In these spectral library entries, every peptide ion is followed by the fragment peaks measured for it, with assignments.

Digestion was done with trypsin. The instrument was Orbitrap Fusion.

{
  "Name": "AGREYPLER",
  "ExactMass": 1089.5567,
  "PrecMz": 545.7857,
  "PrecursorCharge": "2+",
  "mz_values": [129.101,136.075,158.091,173.449,175.117,187.144,199.106,215.138,227.101,230.076,268.140,269.123,285.165,287.133,337.666,341.144,397.181,408.245,408.746,412.216,414.208,458.726,466.241,473.243,504.271,509.950,510.279,514.296,516.258,523.280,524.775,528.262,536.272,536.779,537.273,537.760,555.235,564.794,576.293,577.272,600.317,613.988,627.363,650.996,652.305,657.005,677.358,690.685,748.893,751.372,759.415,760.389,761.375,787.408,806.403,848.408,863.938,865.415,876.412,888.451,916.451,934.466,994.456,1005.425],
  "intensity_values": [654,65,94,345,859,79,354,68,475,79,70,65,139,79,148,297,74,101,147,83,108,91,87,116,72,96,69,379,79,93,67,147,130,158,710,162,64,109,68,221,233,110,66,93,577,138,257,309,88,286,94,70,114,228,213,70,81,999,65,118,593,68,500,122],
  "annotation": ["","imm Y","y1-NH3","","y1","","","","","","b3-NH3","","b3","y2-NH3","b6 2+","","b4-NH3","","","","b4","b8 2+","","y7-NH3 2+","","","","y4","","","","","","prec-H2O 2+","prec-NH3 2+","","","","","b5","","","","","","","y5","","","","a7","","","b7","y6","","","","","a8","b8","","",""]
}
Conf.: confident, 99%

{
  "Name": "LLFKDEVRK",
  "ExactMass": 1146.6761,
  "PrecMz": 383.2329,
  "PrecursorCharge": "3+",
  "mz_values": [120.081,129.102,130.086,136.075,147.113,159.076,175.119,187.108,199.180,201.644,227.175,231.149,233.165,244.130,257.161,257.654,259.143,261.160,274.187,276.170,301.190,303.214,304.147,315.167,323.679,345.538,350.703,352.672,378.723,379.215,387.727,391.198,397.214,402.282,403.230,417.246,444.750,452.257,452.750,453.757,461.261,472.219,485.282,500.249,504.282,508.798,513.314,514.299,517.803,518.258,520.247,531.325,538.280,601.377,618.322,627.346,628.342,629.328,635.277,646.352,757.423,774.446,793.420,921.513],
  "intensity_values": [245,672,35,68,48,18,76,19,400,29,66,30,196,18,47,25,28,41,52,110,29,42,70,29,42,17,17,17,31,136,394,39,75,168,43,38,18,54,28,51,752,21,19,28,32,24,29,62,435,152,18,195,19,23,25,23,75,57,25,999,19,335,56,58],
  "annotation": ["imm F","y1-H2O","y1-NH3","","y1","","","","a2","y3 2+","b2","","LF-CO internal","KD internal","y4-H2O 2+","y4-NH3 2+","","LF internal","","FK internal","","y2","","y5-NH3 2+","y5 2+","y8 3+","","","y6-H2O 2+","y6-NH3 2+","y6 2+","FKD internal","","y3","","","","y7-H2O 2+","y7-NH3 2+","","y7 2+","","","DEVR internal","LFKD internal","y8-H2O 2+","y4-H2O","y4-NH3","y8 2+","","","y4","","","","","y5-H2O","y5-NH3","","y5","y6-NH3","y6","","y7"]
}
Conf.: confident, 99%

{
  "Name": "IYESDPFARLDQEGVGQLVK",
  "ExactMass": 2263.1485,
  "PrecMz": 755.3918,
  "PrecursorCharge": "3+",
  "mz_values": [173.426,246.181,249.159,265.118,277.154,293.113,299.169,314.097,332.108,359.266,380.143,406.197,477.163,495.172,544.345,590.243,608.257,643.418,649.827,671.378,700.424,706.370,706.880,712.021,722.837,780.431,815.392,815.883,819.953,820.450,828.957,871.913,872.419,886.472,893.476,902.436,921.476,929.986,940.508,957.522,985.502,994.507,1014.500,1031.481,1058.034,1067.041,1067.516,1068.032,1072.561,1076.037,1113.569,1159.536,1160.534,1185.655,1194.537,1288.587,1298.635,1411.733,1444.662,1445.686,1510.779,1511.822,1742.821,1743.805],
  "intensity_values": [85,49,586,49,270,60,18,25,19,26,26,61,18,28,66,20,44,12,43,26,64,29,34,14,13,22,26,15,21,36,999,13,21,107,14,19,25,427,22,69,124,818,23,33,13,14,16,25,29,410,13,12,17,14,17,22,16,13,13,18,18,13,11,15],
  "annotation": ["","y2","a2","YE-CO internal","b2","YE internal","GQL internal","ESD-H2O internal","ESD internal","y3","YES internal","b3","","YESD internal","y5","b5-H2O","b5","y6","","y12 2+","","","","","","y14 2+","","","y15-H2O 2+","y15-NH3 2+","y15 2+","","","y16 2+","","","y17-NH3 2+","y17 2+","y9-NH3","","y18-H2O 2+","y18 2+","","","","y19-H2O 2+","y19-NH3 2+","","y10","y19 2+","","","","y11","","","","","","","","","",""]
}
Conf.: confident, 99%

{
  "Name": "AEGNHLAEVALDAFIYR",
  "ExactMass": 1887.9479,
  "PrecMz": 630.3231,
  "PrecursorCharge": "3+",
  "mz_values": [157.132,171.112,173.091,173.454,175.117,185.127,201.085,201.122,229.116,300.154,321.154,334.138,338.181,392.182,397.693,411.692,422.212,425.704,434.238,438.713,447.224,451.264,461.224,474.233,482.745,496.742,509.208,594.300,598.333,610.798,622.293,665.340,669.371,693.330,721.363,744.897,751.337,766.387,767.378,784.398,792.400,794.381,804.372,805.345,822.374,832.392,848.389,850.403,879.458,893.420,897.481,903.432,904.421,921.442,950.509,964.470,965.478,968.520,974.462,992.478,1067.582,1105.566,1220.587,1291.632],
  "intensity_values": [72,23,28,45,78,57,39,37,79,91,39,28,107,23,20,51,25,47,21,29,165,215,159,20,33,100,34,22,456,65,133,27,555,117,36,30,43,27,24,999,35,51,23,22,475,28,20,36,29,108,409,33,27,403,27,19,20,232,32,497,25,23,21,27],
  "annotation": ["LA-CO internal","VA internal","a2","","y1","LA internal","b2","EV-CO internal","EV internal","AEV internal","y2-NH3","DAF internal","y2","","","b8 2+","GNHL internal","","y3-NH3","","LDAF internal","y3","b9 2+","","","b10 2+","b5","a6","y4","b12 2+","b6","a7","y5","b7","","","","y6-H2O","y6-NH3","y6","","a8","","b8-NH3","b8","","","","","","y7","b9-H2O","b9-NH3","b9","y8-H2O","","","y8","b10-H2O","b10","y9","b11","b12","b13"]
}
Conf.: confident, 99%